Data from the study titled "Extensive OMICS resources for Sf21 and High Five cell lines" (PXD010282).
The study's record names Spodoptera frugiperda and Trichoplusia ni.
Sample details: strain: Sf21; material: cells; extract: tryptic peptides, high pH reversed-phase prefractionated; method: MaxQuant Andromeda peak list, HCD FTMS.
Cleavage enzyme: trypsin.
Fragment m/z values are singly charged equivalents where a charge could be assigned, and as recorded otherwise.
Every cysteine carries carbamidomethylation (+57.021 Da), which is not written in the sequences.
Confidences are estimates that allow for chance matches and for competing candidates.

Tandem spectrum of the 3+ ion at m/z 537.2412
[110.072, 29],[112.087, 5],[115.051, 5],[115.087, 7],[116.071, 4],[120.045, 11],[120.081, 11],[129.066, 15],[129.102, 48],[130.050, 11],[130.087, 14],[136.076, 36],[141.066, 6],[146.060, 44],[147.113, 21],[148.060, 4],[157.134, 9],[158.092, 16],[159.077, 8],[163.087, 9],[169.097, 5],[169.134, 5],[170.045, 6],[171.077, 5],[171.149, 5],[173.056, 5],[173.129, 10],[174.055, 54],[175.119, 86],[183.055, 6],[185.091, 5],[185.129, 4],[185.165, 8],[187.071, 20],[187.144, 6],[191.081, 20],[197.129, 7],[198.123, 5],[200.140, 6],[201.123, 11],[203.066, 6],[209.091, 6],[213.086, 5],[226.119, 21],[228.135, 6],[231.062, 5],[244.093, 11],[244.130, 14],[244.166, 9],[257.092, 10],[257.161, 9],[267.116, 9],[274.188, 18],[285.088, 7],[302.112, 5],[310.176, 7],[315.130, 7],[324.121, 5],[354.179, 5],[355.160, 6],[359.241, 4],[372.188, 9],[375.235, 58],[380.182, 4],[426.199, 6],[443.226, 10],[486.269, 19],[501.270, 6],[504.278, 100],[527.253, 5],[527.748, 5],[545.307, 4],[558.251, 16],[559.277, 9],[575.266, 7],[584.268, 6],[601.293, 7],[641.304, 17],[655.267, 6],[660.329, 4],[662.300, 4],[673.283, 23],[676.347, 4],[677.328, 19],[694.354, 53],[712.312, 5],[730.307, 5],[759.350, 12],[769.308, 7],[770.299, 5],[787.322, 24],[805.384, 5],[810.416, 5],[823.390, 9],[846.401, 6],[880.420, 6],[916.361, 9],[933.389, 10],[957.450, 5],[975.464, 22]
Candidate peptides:
* KDQADDGGEW[+3.9949]ETVR, probability 90%
PTMs: oxidation to kynurenine on W10
Formula: C65H100N20O28
Bonds covered: 12 of 13
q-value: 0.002
Fragment annotation: [(112.087, "immonium R-NH3"), (115.051, "internal GG"), (158.092, "y1-NH3"), (159.077, "internal AD-CO"), (173.056, "internal DG"), (173.129, "internal TV-CO"), (175.119, "y1"), (187.071, "internal AD"), (201.123, "internal TV"), (203.066, "internal DD-CO"), (226.119, "b2-H2O"), (231.062, "internal DD"), (244.093, "internal DQ"), (244.130, "b2"), (257.161, "y2-NH3"), (274.188, "y2"), (315.130, "internal DQA"), (354.179, "b3-H2O"), (355.160, "b3-NH3"), (372.188, "b3"), (375.235, "y3"), (426.199, "b4-NH3"), (443.226, "b4"), (486.269, "y4-H2O"), (504.278, "y4"), (558.251, "b5"), (655.267, "b6-H2O"), (673.283, "b6"), (676.347, "y5-H2O"), (677.328, "y5-NH3"), (694.354, "y5"), (730.307, "b7"), (769.308, "b8-H2O"), (770.299, "b8-NH3"), (787.322, "b8"), (805.384, "y6-H2O"), (823.390, "y6"), (880.420, "y7"), (916.361, "b9")]